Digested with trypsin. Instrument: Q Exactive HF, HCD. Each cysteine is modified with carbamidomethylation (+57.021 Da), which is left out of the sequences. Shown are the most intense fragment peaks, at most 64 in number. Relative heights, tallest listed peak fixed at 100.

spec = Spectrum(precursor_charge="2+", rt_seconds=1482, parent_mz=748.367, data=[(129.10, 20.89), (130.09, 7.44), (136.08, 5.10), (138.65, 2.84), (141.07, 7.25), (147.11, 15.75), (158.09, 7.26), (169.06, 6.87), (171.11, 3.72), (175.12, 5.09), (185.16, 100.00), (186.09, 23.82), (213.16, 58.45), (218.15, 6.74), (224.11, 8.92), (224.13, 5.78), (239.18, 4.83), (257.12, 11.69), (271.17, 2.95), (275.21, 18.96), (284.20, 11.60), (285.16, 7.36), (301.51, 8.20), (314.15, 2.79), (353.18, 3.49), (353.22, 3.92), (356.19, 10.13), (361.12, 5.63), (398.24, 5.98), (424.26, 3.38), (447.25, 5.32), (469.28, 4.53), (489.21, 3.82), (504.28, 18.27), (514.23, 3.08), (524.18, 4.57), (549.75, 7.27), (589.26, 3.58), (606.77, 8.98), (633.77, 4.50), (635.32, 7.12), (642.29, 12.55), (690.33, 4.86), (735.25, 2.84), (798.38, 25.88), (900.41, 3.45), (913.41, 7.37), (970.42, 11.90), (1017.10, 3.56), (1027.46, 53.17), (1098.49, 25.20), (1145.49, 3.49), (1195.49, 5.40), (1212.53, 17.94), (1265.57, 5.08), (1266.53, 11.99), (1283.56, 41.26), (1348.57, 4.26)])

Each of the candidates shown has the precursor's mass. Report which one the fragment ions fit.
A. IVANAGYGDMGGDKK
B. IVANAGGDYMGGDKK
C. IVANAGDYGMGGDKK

The answer is B. b and y ion matches: 18 for A, 20 for B and 18 for C.

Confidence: high, 99%
Fragment ions:
147.11 → y1+
275.21 → y2+
447.25 → y4+
504.28 → y5+
635.32 → y6+
798.38 → y7+
913.41 → y8+
970.42 → y9+
1027.46 → y10+
514.23 → y10++
1098.49 → y11+
549.75 → y11++
1212.53 → y12+
606.77 → y12++
1283.56 → y13+
642.29 → y13++
213.16 → b2+
284.20 → b3+
398.24 → b4+
469.28 → b5+
129.10 → y1-H2O+
130.09 → y1-NH3+
1195.49 → y12-NH3+
1266.53 → y13-NH3+
633.77 → y13-NH3++
185.16 → a2+
158.09 → internal AN-CO
171.11 → internal VA
186.09 → internal AN
257.12 → internal ANA
285.16 → internal VAN
314.15 → internal ANAG
356.19 → internal VANA
361.12 → internal MGGD
136.08 → immonium Y